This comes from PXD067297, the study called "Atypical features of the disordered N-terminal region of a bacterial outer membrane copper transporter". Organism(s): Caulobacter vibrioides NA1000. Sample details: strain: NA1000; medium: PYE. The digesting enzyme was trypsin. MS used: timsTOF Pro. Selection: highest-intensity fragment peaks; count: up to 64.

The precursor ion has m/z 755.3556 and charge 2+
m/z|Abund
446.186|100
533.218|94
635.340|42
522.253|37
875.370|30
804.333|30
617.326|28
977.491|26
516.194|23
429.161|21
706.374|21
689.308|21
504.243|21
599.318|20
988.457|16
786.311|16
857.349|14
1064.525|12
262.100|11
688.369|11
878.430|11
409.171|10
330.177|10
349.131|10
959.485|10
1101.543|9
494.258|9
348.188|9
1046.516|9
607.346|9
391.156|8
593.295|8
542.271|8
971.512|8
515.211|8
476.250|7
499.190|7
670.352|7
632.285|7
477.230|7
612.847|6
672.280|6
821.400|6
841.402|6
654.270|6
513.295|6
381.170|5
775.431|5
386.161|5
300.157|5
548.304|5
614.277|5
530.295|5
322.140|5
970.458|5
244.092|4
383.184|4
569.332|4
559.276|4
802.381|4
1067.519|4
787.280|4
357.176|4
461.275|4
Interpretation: SSSFLLADGVSPSNE
Probability correct: 99%
Share of listed intensity explained: 79% | Bonds covered: 10 of 14 | Peptide ends: one end was not made by the enzyme | Order not fixed by the main ion series: S13-E15
Ions assigned: 244.092 is b3-H2O, 262.100 is b3, 322.140 is int. SSF, 330.177 is int. SFL-H2O, 348.188 is int. SFL, 349.131 is y3, 357.176 is int. LADG, 391.156 is b4-H2O, 409.171 is b4, 429.161 is y4-NH3, 446.186 is y4, 461.275 is int. SFLL, 494.258 is a5, 504.243 is b5-H2O, 515.211 is y5-H2O, 516.194 is y5-NH3, 522.253 is b5, 533.218 is y5, 607.346 is a6, 614.277 is y6-H2O, 617.326 is b6-H2O, 632.285 is y6, 635.340 is b6, 672.280 is y7-NH3, 688.369 is b7-H2O, 689.308 is y7, 706.374 is b7, 804.333 is y8, 821.400 is b8, 875.370 is y9, 878.430 is b9, 959.485 is b10-H2O, 977.491 is b10, 988.457 is y10, 1046.516 is b11-H2O, 1064.525 is b11, 1101.543 is y11